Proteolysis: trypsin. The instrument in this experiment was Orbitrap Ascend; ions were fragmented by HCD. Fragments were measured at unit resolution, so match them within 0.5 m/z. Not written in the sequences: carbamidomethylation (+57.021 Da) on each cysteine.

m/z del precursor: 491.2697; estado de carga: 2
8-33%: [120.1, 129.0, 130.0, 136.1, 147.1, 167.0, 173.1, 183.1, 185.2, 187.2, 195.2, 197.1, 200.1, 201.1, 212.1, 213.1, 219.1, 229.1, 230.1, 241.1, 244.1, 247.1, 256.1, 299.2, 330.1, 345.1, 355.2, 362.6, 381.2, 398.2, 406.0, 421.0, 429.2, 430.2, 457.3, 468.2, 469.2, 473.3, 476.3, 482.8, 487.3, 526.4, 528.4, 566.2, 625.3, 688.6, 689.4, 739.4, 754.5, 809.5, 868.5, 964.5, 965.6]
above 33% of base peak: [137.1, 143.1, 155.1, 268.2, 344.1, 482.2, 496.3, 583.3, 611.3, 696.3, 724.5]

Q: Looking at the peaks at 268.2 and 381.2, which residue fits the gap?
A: A difference of 113.0 is observed; it matches leucine or isoleucine (L/I), residue mass 113.1.

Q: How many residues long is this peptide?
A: 8 residues in total.

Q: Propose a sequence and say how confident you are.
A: QELDDILK(+8.01)
Probability: 0.99
Not ruled out: n/a

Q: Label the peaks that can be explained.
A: 137.1 = y1-H2O, 155.1 = y1, 230.1 = a2, 241.1 = b2-NH3, 268.2 = y2, 381.2 = y3, 468.2 = b4-H2O, 482.2 = parent-H2O^2+, 496.3 = y4, 583.3 = b5-H2O, 611.3 = y5, 696.3 = b6-H2O, 724.5 = y6

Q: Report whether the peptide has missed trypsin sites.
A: No missed cleavages.

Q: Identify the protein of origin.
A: Chromodomain-helicase-DNA-binding protein 5 (CHD5, Q8TDI0), residues 1187 to 1194; it is shared, with other genes numbering 2.

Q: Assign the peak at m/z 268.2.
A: The annotation at m/z 268.2 is y2, which stands for the last 2 residues (LK), charge 1+.